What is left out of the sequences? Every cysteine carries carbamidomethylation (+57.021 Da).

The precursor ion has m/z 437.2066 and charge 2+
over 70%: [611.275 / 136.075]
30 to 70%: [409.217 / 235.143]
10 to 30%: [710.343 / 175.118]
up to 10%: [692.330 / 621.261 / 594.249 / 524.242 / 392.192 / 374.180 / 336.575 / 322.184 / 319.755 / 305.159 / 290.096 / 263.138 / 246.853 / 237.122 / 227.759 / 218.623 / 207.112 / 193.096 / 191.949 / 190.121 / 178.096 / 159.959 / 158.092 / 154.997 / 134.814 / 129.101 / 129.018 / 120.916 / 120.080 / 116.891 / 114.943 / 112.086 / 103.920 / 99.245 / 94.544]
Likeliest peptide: YVSDSFR (99%)
Modifications: none | Mass error: -4.8 ppm | Backbone bonds with an ion: 6 of 6 | Precursor neutral mass: 872.399 Da | Order taken from the database: none
Ions assigned: 175.12 -> y(1), 322.18 -> y(2), 409.22 -> y(3), 524.24 -> y(4), 611.28 -> y(5), 710.34 -> y(6), 263.14 -> b(2), 158.09 -> y(1)-NH3, 305.16 -> y(2)-NH3, 392.19 -> y(3)-NH3, 594.25 -> y(5)-NH3, 692.33 -> y(6)-H2O, 235.14 -> a(2), 290.10 -> internal SDS, 112.09 -> imm. R-NH3, 120.08 -> imm. F, 136.08 -> imm. Y

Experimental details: Cleavage enzyme: trypsin. Setup: Orbitrap Fusion Lumos, HCD.